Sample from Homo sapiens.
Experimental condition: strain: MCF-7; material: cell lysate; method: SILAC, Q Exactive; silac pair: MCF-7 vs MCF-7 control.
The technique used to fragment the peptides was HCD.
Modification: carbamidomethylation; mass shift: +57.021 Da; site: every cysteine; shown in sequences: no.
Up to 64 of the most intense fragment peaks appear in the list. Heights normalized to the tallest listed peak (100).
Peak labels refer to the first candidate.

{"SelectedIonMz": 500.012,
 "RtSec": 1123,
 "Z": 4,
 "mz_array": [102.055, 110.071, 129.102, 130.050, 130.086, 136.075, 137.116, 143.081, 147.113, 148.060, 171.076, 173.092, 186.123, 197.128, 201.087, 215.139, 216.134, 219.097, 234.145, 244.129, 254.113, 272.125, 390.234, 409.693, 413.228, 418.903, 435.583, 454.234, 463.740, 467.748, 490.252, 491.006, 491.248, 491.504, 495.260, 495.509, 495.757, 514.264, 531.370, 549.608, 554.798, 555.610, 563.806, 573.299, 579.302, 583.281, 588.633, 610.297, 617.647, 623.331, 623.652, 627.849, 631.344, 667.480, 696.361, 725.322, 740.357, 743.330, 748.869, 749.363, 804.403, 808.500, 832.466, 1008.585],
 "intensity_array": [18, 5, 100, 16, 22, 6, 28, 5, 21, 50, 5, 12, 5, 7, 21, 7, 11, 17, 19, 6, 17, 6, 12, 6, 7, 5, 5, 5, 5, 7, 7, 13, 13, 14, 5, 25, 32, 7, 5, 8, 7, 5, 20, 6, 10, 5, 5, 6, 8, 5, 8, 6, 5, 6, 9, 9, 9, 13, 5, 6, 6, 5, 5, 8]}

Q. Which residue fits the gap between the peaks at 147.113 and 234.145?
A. With a residue mass of 87.032, serine (S) matches the gap of 87.032.

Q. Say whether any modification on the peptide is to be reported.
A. No modification to report.

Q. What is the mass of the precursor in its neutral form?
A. Neutral mass: 1996.019 Da; formula: (m/z − 1.00728) × 4.

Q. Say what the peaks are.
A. y1 147.113, y2 234.145, y4 390.234, y10^2 563.806, y11^2 627.849, y11^3 418.903, y13^3 495.260, y16^3 623.331, y16^4 467.748, b4 514.264, b6 743.330, b12^2 740.357, b13^2 804.403, b14^3 555.610, b15^3 588.633, b16^3 617.647, y1-18 129.102, y1-17 130.086, y2-18 216.134, y10-18^2 554.798, b5-18 610.297, b6-18 725.322, a1 102.055, a2 215.139, precursor-18^4 495.509, precursor-17^4 495.757, int GVS 244.129, imm. Y 136.075

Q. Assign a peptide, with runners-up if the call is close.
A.
* ELRDNDKTRYMGKGVSK - very high, 99%